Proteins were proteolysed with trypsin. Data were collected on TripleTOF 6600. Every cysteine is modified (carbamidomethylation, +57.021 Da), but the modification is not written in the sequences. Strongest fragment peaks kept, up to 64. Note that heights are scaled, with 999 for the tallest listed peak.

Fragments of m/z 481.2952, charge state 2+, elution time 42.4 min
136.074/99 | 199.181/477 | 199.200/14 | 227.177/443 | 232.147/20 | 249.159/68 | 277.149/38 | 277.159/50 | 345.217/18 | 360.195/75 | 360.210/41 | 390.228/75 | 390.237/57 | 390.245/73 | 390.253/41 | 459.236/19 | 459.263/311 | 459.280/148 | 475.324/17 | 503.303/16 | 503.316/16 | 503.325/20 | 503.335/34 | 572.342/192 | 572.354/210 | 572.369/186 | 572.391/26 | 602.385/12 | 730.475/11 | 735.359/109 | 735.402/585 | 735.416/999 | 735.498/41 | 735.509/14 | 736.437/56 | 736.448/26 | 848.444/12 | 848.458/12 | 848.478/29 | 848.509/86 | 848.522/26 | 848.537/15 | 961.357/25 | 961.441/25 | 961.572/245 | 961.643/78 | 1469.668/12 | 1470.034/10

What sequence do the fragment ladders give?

The precursor, m/z 481.2952 with charge state 2+, has neutral mass 960.576 Da.

y ions read from the C-terminal end; the starting point is water plus a proton (19.018):
y ion 360.195: +341.177 = a gap, left open
y ion 459.263: +99.068 = V
y ion 572.354: +113.091 = L/I
y ion 735.416: +163.062 = Y
y ion 848.509: +113.093 = L/I
Step from the last y ion to MH+: 113.07 = L/I

Start at 1.007 (a proton) and follow the b series from the N-terminus:
b2 227.177: +226.170 = tentatively L/I + L/I
b3 390.237: +163.060 = Y
b4 503.325: +113.088 = L/I
b5 602.385: +99.060 = V
Subtracting water and the last b ion from MH+: 341.19 = a gap, left open

Sequence with mass gaps: LLYLV{341.177}. Mass does not tell L from I, so L stands for either.

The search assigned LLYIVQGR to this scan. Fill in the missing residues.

The gap of 341.177 is QGR, calculated 341.181.
Whole peptide: calculated 960.576 Da, measured 960.576.

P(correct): 98%
Peak annotations:
| m/z | ion |
|---|---|
| 136.074 | imm. Y |
| 199.181 | a_2 |
| 227.177 | b_2 |
| 360.195 | y_3 |
| 390.237 | b_3 |
| 459.263 | y_4 |
| 503.325 | b_4 |
| 572.354 | y_5 |
| 602.385 | b_5 |
| 735.416 | y_6 |
| 848.509 | y_7 |